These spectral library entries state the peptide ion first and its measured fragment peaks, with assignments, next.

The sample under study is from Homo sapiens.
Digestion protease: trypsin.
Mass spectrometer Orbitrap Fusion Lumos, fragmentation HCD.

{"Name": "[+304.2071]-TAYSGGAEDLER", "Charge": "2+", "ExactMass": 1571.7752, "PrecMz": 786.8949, "ions": {"156.959": 0.030,"157.516": 0.030,"158.092": [0.037, "y1-NH3"],"175.119": [0.493, "y1"],"178.407": 0.514,"230.170": 0.128,"232.177": 0.036,"233.180": 0.049,"243.134": [0.032, "int LE"],"269.124": 0.048,"287.135": [0.037, "y2-NH3"],"304.161": [0.043, "y2"],"305.214": [0.086, "tag ion"],"362.236": 0.039,"378.267": [0.050, "a1"],"382.208": 0.033,"400.219": [0.043, "y3-NH3"],"406.262": [0.255, "b1"],"417.245": [1.000, "y3"],"421.223": 0.065,"449.305": [0.036, "a2"],"456.741": 0.031,"459.289": [0.038, "b2-H2O"],"477.299": [0.226, "b2"],"515.246": [0.050, "y4-NH3"],"517.189": 0.036,"532.272": [0.252, "y4"],"612.367": [0.054, "a3"],"640.362": [0.221, "b3"],"727.395": [0.131, "b4"],"732.351": [0.036, "y6"],"764.881": 0.065,"777.889": [0.127, "prec-H2O++"],"784.416": [0.073, "b5"],"789.373": [0.068, "y7"],"841.437": [0.142, "b6"],"846.394": [0.136, "y8"],"884.480": [0.028, "a7"],"912.475": [0.124, "b7"],"933.426": [0.242, "y9"],"1041.516": [0.122, "b8"],"1096.488": [0.232, "y10"],"1156.543": [0.469, "b9"],"1167.526": [0.322, "y11"],"1268.574": 0.146,"1269.620": [0.044, "b10"],"1340.609": 0.070,"1343.618": 0.117,"1393.629": 0.058,"1394.623": 0.132,"1397.633": 0.052,"1398.654": 0.140,"1400.639": 0.108,"1410.648": 0.252,"1411.645": 0.753,"1412.644": 0.946,"1415.656": 0.519,"1416.659": 0.617,"1417.662": 0.814,"1440.638": 0.031,"1441.643": 0.041,"1443.650": 0.036,"1444.653": 0.037,"1446.661": 0.040}}
Estimated confidence: near certain, 99%

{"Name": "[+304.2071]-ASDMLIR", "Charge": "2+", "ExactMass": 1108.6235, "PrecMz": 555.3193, "ions": {"149.488": 0.028,"149.498": 0.035,"149.507": 0.047,"149.513": 0.051,"149.517": 0.075,"149.523": 0.102,"149.528": 0.077,"149.533": 0.200,"149.538": 0.264,"149.544": 0.142,"149.549": 0.082,"149.554": 0.106,"149.559": 0.059,"149.564": 0.059,"149.569": 0.037,"149.574": 0.028,"149.579": 0.033,"149.589": 0.032,"156.113": 0.043,"158.092": [0.063, "y1-NH3"],"175.119": [0.586, "y1"],"178.404": 0.068,"178.411": 0.056,"217.137": 0.038,"230.170": 0.071,"233.180": 0.031,"271.177": [0.140, "y2-NH3"],"288.203": [0.060, "y2"],"305.215": [0.030, "tag ion"],"376.252": [0.078, "b1"],"384.260": [0.035, "y3-NH3"],"401.287": [0.036, "y3"],"419.244": 0.253,"447.191": [0.041, "int SDML"],"463.284": [0.050, "b2"],"532.328": [0.866, "y4"],"534.270": 0.061,"550.298": 0.059,"578.311": [0.476, "b3"],"647.354": [0.036, "y5"],"691.395": 0.110,"709.351": [0.442, "b4"],"734.386": [0.077, "y6"],"794.441": [0.073, "a5"],"805.423": 0.041,"822.435": [0.433, "b5"],"877.458": 0.055,"880.467": 0.093,"930.475": 0.047,"931.469": 0.146,"934.480": 0.056,"935.522": [0.039, "b6"],"936.486": 0.084,"937.489": 0.136,"947.497": 0.232,"948.494": 0.831,"949.493": 1.000,"952.504": 0.520,"953.508": 0.590,"954.511": 0.880,"976.489": 0.042,"977.489": 0.050,"978.493": 0.055,"982.505": 0.049}}
Estimated confidence: near certain, 99%

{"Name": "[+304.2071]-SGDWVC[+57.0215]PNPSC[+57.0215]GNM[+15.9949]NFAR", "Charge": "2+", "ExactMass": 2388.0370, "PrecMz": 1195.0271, "ions": {"175.118": [0.070, "y1"],"178.402": 0.019,"178.408": 1.000,"199.785": 0.019,"230.170": 0.059,"233.180": 0.024,"305.214": [0.048, "tag ion"],"364.251": [0.022, "a1"],"372.133": [0.018, "int C[+57.0215]PN"],"377.205": 0.020,"392.246": [0.086, "b1"],"393.224": [0.022, "y3"],"449.267": [0.040, "b2"],"507.267": [0.039, "y4"],"564.294": [0.454, "b3"],"590.302": [0.018, "y5-CH4SO"],"722.379": [0.065, "a4"],"750.374": [0.222, "b4"],"761.369": [0.044, "y7-CH4SO"],"821.448": [0.064, "a5"],"825.365": [0.019, "y7"],"849.442": [0.216, "b5"],"918.461": 0.024,"919.469": 0.027,"921.398": [0.028, "y8-CH4SO"],"981.477": [0.074, "a6"],"985.395": [0.023, "y8"],"1008.427": [0.020, "y9-CH4SO"],"1009.472": [0.173, "b6"],"1017.447": 0.027,"1088.462": 0.023,"1105.482": [0.128, "y10-CH4SO"],"1106.485": [0.130, "y10-CH4SO isotope"],"1118.021": 0.024,"1128.008": 0.119,"1142.024": 0.019,"1146.014": 0.023,"1154.521": 0.038,"1155.013": 0.091,"1163.024": [0.025, "prec-CH4SO++"],"1163.526": 0.828,"1169.478": [0.053, "y10"],"1170.482": [0.054, "y10 isotope"],"1186.515": [0.030, "prec-NH3++"],"1219.533": [0.021, "y11-CH4SO"],"1220.566": [0.095, "b8"],"1300.557": 0.022,"1316.577": [0.178, "y12-CH4SO"],"1317.581": [0.247, "y12-CH4SO isotope"],"1380.577": [0.057, "y12"],"1381.578": [0.071, "y12 isotope"],"1460.590": 0.020,"1476.607": [0.070, "y13-CH4SO"],"1477.612": 0.197,"1540.610": [0.027, "y13"],"1541.610": [0.047, "y13 isotope"],"1575.676": [0.035, "y14-CH4SO"],"1576.677": [0.066, "y14-CH4SO isotope"],"1761.759": [0.034, "y15-CH4SO"],"1762.758": 0.132,"1821.520": 0.024,"1826.757": 0.023,"1877.783": 0.016,"1934.823": 0.017}}
Estimated confidence: near certain, 99%